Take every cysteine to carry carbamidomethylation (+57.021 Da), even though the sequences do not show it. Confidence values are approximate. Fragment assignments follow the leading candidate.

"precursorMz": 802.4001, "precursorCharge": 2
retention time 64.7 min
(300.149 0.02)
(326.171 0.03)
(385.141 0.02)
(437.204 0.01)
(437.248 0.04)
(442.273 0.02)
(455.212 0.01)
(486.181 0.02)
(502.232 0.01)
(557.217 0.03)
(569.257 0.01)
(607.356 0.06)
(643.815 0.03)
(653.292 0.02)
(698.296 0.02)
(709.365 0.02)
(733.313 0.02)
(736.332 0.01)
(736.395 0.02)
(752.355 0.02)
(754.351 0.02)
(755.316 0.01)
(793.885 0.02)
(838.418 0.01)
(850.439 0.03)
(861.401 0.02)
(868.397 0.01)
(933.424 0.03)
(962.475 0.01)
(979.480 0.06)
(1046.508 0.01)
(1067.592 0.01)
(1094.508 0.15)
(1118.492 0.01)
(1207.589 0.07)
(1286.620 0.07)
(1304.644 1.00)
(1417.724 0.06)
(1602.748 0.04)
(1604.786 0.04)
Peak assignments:
mz,ion
437.248,y3
607.356,y5
736.395,y6
850.439,y7
979.480,y8
1094.508,y9
1207.589,y10
1304.644,y11
1417.724,y12
709.365,y12^2
754.351,b7
868.397,b8
1286.620,y11-H2O
643.815,y11-H2O^2
793.885,parent-NH3^2
326.171,internal-PLD
455.212,internal-PLDE
569.257,internal-PLDEN
698.296,internal-PLDENE
What it could be: {"DAIPLDENEGIYVR": "very high, 99%"}
Calculated mass: 1602.7890 Da
Intensity explained: 81%
Cleavages seen: 9 of 13
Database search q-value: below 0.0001
Observed mass: 1602.786 Da

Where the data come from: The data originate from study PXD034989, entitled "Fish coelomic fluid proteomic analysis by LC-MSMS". Digestion: trypsin. The data come from timsTOF Pro.